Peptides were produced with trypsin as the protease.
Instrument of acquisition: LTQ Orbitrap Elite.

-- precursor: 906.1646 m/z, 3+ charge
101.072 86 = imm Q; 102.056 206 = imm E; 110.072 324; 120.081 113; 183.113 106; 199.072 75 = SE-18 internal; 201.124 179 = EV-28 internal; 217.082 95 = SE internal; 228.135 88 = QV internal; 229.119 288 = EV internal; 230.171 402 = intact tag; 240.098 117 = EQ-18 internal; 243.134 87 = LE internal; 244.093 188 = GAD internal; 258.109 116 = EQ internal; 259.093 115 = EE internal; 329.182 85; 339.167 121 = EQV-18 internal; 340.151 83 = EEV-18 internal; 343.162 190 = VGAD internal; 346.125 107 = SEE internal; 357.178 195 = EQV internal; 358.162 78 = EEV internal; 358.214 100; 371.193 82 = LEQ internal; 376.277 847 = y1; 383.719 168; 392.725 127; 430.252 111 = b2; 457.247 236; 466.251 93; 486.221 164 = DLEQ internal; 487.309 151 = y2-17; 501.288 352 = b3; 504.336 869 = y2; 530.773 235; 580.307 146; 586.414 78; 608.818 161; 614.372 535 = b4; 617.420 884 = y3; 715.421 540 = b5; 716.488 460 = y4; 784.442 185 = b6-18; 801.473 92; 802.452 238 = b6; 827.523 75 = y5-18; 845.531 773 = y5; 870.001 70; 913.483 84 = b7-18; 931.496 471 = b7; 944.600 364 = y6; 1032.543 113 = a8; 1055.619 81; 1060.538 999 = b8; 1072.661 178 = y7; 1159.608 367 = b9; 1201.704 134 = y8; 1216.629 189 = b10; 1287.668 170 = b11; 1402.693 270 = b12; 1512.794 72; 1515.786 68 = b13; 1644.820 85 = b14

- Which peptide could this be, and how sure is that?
  [TMT6plex]-EAALTSEEVGADLEQVEVLQK[TMT6plex] 99%